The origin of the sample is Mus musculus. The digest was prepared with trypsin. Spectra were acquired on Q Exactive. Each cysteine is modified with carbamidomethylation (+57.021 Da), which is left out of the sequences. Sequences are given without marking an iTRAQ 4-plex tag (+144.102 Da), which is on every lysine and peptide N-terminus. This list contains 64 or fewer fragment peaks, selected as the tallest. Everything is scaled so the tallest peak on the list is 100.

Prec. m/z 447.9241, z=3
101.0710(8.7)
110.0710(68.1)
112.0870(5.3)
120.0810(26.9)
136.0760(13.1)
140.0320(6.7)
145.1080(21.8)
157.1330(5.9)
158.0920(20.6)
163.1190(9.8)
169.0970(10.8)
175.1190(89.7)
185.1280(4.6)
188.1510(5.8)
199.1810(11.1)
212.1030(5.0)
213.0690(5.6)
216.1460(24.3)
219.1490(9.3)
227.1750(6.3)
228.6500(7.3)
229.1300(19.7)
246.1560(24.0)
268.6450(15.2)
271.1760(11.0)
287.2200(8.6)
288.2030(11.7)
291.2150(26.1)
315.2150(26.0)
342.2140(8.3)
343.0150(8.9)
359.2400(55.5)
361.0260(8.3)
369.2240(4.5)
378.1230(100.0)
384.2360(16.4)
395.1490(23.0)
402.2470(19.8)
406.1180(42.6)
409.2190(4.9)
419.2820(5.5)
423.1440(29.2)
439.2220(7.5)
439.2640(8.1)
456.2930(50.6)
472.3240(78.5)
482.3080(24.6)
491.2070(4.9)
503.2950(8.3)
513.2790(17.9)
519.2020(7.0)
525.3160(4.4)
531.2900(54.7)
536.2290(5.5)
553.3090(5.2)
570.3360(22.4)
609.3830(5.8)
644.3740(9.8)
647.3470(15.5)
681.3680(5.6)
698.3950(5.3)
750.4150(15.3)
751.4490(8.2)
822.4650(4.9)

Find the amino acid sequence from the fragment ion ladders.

The precursor sits at m/z 447.9241 with charge 3+, so the neutral mass is 1340.750 Da.

y series (read from the C-terminus; start 19.018, water plus a proton):
y1 175.1190: +156.1012 = R
y2 288.2030: +113.0840 = L/I
y3 359.2400: +71.0370 = A
y4 456.2930: +97.0530 = P
y5 570.3360: +114.0430 = N
y6 698.3950: +128.0590 = Q
Gap between the last y ion and the whole peptide (MH+): 643.36 = a gap that this step does not resolve

The b ladder begins at 1.007 (a proton) and is read from the N-terminus:
b1 216.1460: +215.1387 = A with the terminal +144.10
b2 315.2150: +99.0690 = V
b3 402.2470: +87.0320 = S
b4 531.2900: +129.0430 = E
b5 644.3740: +113.0840 = L/I

So the match is AVSELQNPAIR, and its mass works out to 1340.753 Da. The mass differences alone cannot distinguish L from I.

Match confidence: 0.99
Fragment ions:
y1	175.1190
y3	359.2400
b4	531.2900
y4	456.2930
b2	315.2150
b1	216.1460
y5	570.3360
whole tag	145.1080
y1-NH3	158.0920
b3	402.2470
b4-H2O	513.2790
b3-H2O	384.2360
y2	288.2030
y2-NH3	271.1760
int. PA	169.0970
b5	644.3740
imm. Q	101.0710
a2	287.2200
a4	503.2950
y3-NH3	342.2140
y4-NH3	439.2640
y4^2	228.6500
int. AI-CO	157.1330
a1	188.1510
y6-NH3	681.3680
y6	698.3950
imm. R-NH3	112.0870
y5-NH3	553.3090
int. NP	212.1030
int. AI	185.1280